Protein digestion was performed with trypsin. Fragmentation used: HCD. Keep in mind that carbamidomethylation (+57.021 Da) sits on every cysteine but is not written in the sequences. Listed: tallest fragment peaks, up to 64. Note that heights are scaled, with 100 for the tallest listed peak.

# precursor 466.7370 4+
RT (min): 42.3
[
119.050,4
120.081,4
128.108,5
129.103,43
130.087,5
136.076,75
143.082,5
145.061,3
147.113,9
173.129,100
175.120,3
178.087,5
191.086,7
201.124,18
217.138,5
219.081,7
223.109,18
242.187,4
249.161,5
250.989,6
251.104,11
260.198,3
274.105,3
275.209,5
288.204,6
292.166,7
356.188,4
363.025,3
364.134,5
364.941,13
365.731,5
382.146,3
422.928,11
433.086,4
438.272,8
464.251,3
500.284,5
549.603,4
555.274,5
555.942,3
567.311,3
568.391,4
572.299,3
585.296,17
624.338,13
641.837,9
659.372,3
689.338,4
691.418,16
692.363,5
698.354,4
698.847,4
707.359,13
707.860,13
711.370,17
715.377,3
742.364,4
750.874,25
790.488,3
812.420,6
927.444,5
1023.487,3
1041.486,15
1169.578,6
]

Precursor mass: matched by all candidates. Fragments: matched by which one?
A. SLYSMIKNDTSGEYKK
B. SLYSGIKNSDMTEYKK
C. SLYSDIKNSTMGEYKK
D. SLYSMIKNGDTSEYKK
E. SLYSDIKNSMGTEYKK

Option A.

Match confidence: 0.99
Marked peaks: y1-H2O (129.10), y1-NH3 (130.09), imm. Y (136.08), int(SG) (145.06), y1 (147.11), a2 (173.13), int(SM-CO) (191.09), b2 (201.12), int(SM) (219.08), int(YS-CO) (223.11), int(IK) (242.19), int(YS) (251.10), int(SGE) (274.11), y2 (275.21), int(YK) (292.17), y6++ (356.19), int(YSM-H2O) (364.13), int(YSM) (382.15), y3 (438.27), y14+++ (555.27), y4 (567.31), y10++ (585.30), y5 (624.34), y11++ (641.84), y12-H2O++ (698.35), y12-NH3++ (698.85), y12++ (707.36), y12++ iso1 (707.86), y6 (711.37), y13-NH3++ (742.36), y13++ (750.87), y7 (812.42), y8 (927.44), y9-H2O (1023.49), y9 (1041.49), y10 (1169.58)